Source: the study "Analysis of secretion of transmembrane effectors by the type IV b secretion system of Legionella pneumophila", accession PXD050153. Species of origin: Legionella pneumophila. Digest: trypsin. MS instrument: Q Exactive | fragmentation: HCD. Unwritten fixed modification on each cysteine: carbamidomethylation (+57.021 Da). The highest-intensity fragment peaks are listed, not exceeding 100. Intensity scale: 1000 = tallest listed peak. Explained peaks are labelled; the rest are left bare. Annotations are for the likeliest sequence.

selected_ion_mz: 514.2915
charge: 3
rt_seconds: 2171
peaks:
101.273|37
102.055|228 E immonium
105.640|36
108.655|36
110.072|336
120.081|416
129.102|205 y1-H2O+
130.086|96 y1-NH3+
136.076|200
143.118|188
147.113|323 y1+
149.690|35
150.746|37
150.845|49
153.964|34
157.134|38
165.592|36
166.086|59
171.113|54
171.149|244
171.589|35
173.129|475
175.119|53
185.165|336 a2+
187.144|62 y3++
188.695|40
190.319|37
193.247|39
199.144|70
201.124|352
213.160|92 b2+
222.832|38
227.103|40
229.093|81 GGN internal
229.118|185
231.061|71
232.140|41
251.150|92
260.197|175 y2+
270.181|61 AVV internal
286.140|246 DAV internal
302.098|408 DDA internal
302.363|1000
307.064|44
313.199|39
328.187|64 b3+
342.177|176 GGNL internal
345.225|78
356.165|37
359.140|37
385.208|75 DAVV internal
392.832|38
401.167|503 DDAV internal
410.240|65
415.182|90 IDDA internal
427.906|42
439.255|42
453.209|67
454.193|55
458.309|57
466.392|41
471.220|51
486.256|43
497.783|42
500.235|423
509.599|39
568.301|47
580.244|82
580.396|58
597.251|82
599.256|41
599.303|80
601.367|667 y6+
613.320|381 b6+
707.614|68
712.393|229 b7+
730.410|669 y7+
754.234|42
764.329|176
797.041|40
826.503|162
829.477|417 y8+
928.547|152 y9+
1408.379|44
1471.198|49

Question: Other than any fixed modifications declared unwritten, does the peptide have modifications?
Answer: Nope.

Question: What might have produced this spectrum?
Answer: VIDDAVVVEGGNLIK, 99%